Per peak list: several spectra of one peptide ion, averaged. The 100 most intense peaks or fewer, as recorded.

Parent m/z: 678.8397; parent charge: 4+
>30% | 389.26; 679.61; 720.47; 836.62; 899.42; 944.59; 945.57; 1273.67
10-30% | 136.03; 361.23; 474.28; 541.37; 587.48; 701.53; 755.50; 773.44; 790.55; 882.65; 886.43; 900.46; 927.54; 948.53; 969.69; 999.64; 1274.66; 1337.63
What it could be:
* PGPHLITGNGVGFKPDILDM(+15.99)DVM(+15.99)EK: 0.60
What each peak is:
a4 361.23
b4 389.26
a5 474.28
a6 587.48
b8-H2O 755.50
b8 773.44
y7 899.42
y7 isotope 900.46
b10-NH3 927.54
b10 944.59
b10 isotope 945.57
y11 1337.63

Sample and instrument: Species: Zea mays. These are HCD spectra. Fragment tolerance: 0.5 m/z.